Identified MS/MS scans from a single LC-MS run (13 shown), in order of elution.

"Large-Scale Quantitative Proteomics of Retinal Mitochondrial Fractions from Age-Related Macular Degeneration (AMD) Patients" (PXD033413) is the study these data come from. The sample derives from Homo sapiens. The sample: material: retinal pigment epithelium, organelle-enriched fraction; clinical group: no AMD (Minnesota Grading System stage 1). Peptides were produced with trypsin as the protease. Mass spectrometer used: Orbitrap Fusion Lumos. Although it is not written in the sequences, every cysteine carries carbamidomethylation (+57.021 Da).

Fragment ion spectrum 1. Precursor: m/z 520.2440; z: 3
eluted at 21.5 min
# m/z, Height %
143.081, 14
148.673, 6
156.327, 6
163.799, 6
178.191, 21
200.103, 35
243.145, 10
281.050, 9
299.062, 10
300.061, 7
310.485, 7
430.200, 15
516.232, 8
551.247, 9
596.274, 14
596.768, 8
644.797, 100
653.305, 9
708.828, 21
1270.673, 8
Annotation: 596.27 -> y11^2+, 644.80 -> y12^2+ +P, 708.83 -> y14^2+ +GA, 143.08 -> b2 +AA, 200.10 -> b3 +G
Hits:
1. AAGAPGAACRPGCSQK [0.90]

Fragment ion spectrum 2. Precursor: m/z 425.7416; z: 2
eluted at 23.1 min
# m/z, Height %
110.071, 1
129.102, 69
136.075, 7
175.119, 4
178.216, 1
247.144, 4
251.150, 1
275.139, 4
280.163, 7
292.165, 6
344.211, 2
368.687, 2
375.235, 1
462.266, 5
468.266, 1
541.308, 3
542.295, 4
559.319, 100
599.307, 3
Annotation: 175.12 -> y1 +R, 375.24 -> y3 +SL, 462.27 -> y4 +S, 559.32 -> y5 +P, 280.16 -> y5^2+, 344.21 -> y6^2+ +K, 292.17 -> b2 +YK, 541.31 -> y5-H2O, 542.30 -> y5-NH3, 275.14 -> b2-NH3, 136.08 -> Imm-Y
Hits:
1. YKPSSLR [0.99]

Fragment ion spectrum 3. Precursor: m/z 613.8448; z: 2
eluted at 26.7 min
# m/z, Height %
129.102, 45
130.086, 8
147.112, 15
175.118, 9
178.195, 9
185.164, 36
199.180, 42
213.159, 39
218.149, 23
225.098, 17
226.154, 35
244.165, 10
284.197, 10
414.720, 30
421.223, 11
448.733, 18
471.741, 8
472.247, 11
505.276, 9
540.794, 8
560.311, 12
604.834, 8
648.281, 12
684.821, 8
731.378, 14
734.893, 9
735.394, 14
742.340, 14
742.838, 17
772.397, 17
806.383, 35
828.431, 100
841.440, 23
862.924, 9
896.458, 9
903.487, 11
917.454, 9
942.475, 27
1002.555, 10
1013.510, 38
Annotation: 147.11 -> y1 +K, 218.15 -> y2 +A, 472.25 -> b4, 896.46 -> b8, 448.73 -> b8^2+, 505.28 -> b9^2+ +L, 540.79 -> b10^2+ +A, 129.10 -> y1-H2O, 130.09 -> y1-NH3, 604.83 -> parent-H2O^2+
Hits:
1. RTVDLSSHLAK [0.90]

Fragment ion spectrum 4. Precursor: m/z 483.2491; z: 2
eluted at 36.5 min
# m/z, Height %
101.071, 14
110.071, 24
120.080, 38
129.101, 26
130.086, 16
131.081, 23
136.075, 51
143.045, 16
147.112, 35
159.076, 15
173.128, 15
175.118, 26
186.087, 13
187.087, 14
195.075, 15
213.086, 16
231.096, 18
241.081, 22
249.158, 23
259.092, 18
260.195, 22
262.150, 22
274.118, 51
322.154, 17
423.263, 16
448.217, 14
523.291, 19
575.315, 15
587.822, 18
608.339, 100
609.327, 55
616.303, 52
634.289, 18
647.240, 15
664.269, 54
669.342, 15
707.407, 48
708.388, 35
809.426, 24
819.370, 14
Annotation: 147.11 -> y1 +K, 260.20 -> y2 +L, 423.26 -> y3 +Y, 608.34 -> y5 +GQ, 707.41 -> y6 +V, 259.09 -> b2 +EE, 129.10 -> y1-H2O, 130.09 -> y1-NH3, 241.08 -> b2-H2O, 231.10 -> a2, 448.22 -> internal-VGQY, 101.07 -> Imm-Q, 136.08 -> Imm-Y
Hits:
1. EEVGQYLK [0.99]

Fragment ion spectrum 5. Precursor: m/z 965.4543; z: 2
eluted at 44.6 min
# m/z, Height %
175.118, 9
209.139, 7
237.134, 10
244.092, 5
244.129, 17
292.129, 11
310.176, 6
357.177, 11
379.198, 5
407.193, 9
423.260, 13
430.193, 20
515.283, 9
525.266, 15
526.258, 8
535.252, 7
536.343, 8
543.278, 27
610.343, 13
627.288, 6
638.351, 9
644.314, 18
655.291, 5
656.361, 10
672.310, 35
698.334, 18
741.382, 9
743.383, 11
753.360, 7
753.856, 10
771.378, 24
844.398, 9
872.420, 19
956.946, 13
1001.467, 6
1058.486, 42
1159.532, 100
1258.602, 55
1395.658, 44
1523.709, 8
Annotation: 175.12 -> y1 +R, 610.34 -> y6, 741.38 -> y7 +M, 1001.47 -> y9 +EM, 1159.53 -> y11 +TG, 1258.60 -> y12 +V, 1395.66 -> y13 +H, 698.33 -> y13^2+, 1523.71 -> y14 +Q, 244.13 -> b3 +SGV, 407.19 -> b4 +Y, 535.25 -> b5 +Q, 672.31 -> b6 +H, 771.38 -> b7 +V, 872.42 -> b8 +T, 1058.49 -> b10 +GE, 753.86 -> y14-NH3^2+, 655.29 -> b6-NH3, 753.36 -> b7-H2O, 379.20 -> a4, 644.31 -> a6, 743.38 -> a7, 956.95 -> parent-NH3^2+, 209.14 -> internal-HV-CO, 237.13 -> internal-HV, 292.13 -> internal-YQ
Hits:
1. SGVYQHVTGEMMGGHAIR [0.99]

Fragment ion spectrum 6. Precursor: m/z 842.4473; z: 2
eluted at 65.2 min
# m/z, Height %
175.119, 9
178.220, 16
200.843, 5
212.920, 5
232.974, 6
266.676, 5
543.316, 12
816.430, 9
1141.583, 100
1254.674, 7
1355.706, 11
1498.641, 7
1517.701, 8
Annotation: 175.12 -> y1 +R, 816.43 -> y7, 1141.58 -> y10 +PEV, 1254.67 -> y11 +L, 1355.71 -> y12 +T, 543.32 -> b5
Hits:
1. KAETLPEVEAELAQR [0.90]

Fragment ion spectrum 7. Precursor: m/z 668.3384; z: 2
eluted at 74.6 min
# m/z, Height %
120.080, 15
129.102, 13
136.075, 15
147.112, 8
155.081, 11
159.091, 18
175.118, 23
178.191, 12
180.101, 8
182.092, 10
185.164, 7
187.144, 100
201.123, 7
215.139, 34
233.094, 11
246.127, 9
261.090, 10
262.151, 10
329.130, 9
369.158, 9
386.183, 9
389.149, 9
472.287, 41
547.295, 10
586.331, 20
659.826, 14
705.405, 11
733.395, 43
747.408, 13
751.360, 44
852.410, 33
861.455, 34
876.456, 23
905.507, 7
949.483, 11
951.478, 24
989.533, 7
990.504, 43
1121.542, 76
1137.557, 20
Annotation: 175.12 -> y1 +R, 472.29 -> y4 +PSL, 586.33 -> y5 +N, 733.40 -> y6 +F, 861.46 -> y7 +Q, 990.50 -> y8 +E, 1121.54 -> y9 +M, 215.14 -> b2 +TI, 187.14 -> a2, 659.83 -> parent-NH3^2+, 201.12 -> internal-SL, 233.09 -> internal-ME-CO, 261.09 -> internal-ME, 389.15 -> internal-MEQ, 120.08 -> Imm-F
Hits:
1. TIMEQFNPSLR [0.99]

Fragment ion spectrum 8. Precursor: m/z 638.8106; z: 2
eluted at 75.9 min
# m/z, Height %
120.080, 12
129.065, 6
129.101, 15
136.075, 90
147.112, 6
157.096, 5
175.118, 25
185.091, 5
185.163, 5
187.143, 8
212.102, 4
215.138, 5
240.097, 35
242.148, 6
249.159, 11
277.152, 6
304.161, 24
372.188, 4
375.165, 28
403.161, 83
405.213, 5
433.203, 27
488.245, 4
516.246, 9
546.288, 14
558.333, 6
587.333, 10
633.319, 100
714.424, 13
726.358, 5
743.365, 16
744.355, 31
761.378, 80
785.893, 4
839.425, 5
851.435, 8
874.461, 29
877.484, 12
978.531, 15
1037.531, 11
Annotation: 175.12 -> y1 +R, 304.16 -> y2 +E, 433.20 -> y3 +E, 546.29 -> y4 +I, 633.32 -> y5 +S, 761.38 -> y6 +Q, 874.46 -> y7 +L, 1037.53 -> y8 +Y, 240.10 -> b2 +(-17.03)-QQ, 403.16 -> b3 +Y, 516.25 -> b4 +L, 743.37 -> y6-H2O, 744.36 -> y6-NH3, 372.19 -> y6-H2O^2+, 212.10 -> a2, 375.17 -> a3, 242.15 -> internal-LQ, 249.16 -> internal-YL-CO, 277.15 -> internal-YL, 405.21 -> internal-QYL, 136.08 -> Imm-Y
Hits:
1. (-17.03)-QQYLQSIEER [0.99]

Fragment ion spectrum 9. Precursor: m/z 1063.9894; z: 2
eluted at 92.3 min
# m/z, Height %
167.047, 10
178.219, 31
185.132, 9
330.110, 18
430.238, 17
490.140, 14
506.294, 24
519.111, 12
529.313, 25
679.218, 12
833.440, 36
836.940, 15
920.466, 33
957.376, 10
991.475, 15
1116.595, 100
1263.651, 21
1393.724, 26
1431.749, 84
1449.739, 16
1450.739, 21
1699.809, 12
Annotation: 506.29 -> y4, 833.44 -> y7 +PET, 920.47 -> y8 +S, 1116.60 -> y10 +PV, 1263.65 -> y11 +F, 1431.75 -> y13 +PA, 330.11 -> b3-H2O, 490.14 -> b4-H2O
Hits:
1. ESMCSTPAFPVSPETPYVK [0.90]

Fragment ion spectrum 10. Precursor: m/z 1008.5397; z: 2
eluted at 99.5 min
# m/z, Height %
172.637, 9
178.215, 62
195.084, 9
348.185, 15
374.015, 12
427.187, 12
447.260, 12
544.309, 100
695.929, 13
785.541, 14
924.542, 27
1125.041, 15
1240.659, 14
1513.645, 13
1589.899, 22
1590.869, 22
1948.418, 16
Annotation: 348.19 -> y3 +NSK, 447.26 -> y4 +V, 544.31 -> y5 +P, 924.54 -> y9, 1589.90 -> y15, 427.19 -> b4
Hits:
1. APEEPNIQVNPLGIPVNSK [0.90]

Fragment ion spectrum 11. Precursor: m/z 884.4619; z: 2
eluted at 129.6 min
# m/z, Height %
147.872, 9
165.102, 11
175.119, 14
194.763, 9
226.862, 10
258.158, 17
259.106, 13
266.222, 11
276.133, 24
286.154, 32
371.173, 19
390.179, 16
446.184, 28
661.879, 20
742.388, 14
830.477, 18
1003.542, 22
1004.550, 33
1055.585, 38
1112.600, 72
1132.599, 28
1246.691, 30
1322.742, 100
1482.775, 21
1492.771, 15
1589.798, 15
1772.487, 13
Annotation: 175.12 -> y1 +R, 830.48 -> y8, 1055.59 -> y10 +PQ, 1112.60 -> y11 +G, 1322.74 -> y13 +PL, 661.88 -> y13^2+, 1482.78 -> y14 +C, 286.15 -> b2 +VW, 446.18 -> b3 +C, 258.16 -> a2, 371.17 -> internal-CPL
Hits:
1. VWCPLGPQGLEGLVSR [0.90]

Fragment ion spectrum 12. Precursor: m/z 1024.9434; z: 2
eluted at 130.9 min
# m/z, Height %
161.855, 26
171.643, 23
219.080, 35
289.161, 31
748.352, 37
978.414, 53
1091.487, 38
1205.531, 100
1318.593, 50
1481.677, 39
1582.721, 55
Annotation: 289.16 -> y3 +GGR, 748.35 -> y6 +CWI, 978.41 -> y8 +DD, 1091.49 -> y9 +I, 1205.53 -> y10 +N, 1481.68 -> y12 +YL, 1582.72 -> y13 +T, 219.08 -> a2
Hits:
1. DMGYTYLNIDDCWIGGR [0.90]

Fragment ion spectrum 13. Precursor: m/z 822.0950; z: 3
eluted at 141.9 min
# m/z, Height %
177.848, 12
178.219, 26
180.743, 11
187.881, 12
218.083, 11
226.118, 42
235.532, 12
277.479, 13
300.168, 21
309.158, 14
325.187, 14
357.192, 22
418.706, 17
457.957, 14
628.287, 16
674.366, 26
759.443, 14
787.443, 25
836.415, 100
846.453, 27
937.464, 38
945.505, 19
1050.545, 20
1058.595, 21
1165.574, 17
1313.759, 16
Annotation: 836.42 -> y7, 418.71 -> y7^2+, 937.46 -> y8 +T, 1050.55 -> y9 +L, 1165.57 -> y10 +D, 300.17 -> b2 +IW, 357.19 -> b3 +G, 674.37 -> b6 +LGF, 787.44 -> b7 +L, 226.12 -> internal-PQ, 325.19 -> internal-PQV
Hits:
1. IWGLGFLPQVSTDLTPQTFSEK [0.90]